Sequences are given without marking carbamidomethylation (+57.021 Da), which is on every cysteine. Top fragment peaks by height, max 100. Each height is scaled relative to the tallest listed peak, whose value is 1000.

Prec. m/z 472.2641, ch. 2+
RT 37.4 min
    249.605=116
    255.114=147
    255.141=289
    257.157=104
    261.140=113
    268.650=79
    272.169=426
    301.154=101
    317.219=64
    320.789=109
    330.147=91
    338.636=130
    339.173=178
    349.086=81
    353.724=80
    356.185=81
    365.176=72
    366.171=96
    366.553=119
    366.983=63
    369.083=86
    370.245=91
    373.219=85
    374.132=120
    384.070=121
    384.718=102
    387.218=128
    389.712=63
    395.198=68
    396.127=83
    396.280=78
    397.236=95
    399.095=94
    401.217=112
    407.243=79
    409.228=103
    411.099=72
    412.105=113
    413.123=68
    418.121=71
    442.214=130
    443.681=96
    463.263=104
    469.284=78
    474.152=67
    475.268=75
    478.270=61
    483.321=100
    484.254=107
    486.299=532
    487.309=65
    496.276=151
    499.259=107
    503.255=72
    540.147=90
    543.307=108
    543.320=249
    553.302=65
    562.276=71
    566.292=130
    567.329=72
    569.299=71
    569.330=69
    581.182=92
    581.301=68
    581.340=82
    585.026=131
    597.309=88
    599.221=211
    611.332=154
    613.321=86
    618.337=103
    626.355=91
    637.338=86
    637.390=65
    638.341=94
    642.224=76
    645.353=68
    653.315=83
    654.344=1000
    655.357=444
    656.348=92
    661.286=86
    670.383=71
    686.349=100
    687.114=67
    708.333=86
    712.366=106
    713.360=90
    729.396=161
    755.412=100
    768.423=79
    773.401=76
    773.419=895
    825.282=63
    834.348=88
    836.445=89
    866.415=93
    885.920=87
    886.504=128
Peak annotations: 272.169: y2, 373.219: y3, 486.299: y4, 543.320: y5, 626.355: y6, 773.419: y7, 387.218: y7²⁺, 886.504: y8, 401.217: b4, 255.141: y2-NH3, 356.185: y3-NH3, 755.412: y7-H2O, 553.302: b6-H2O, 654.344: b7-H2O, 463.263: precursor-H2O²⁺
Peptide: GLFT(-18.01)GLTPR
Confidence: fairly high
Share of listed intensity explained: 34%
Bond coverage: 7 of 8

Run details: Sample details: organism: Macaca fascicularis; material: sperm. Digestion was done with trypsin. These spectra were measured on timsTOF Pro.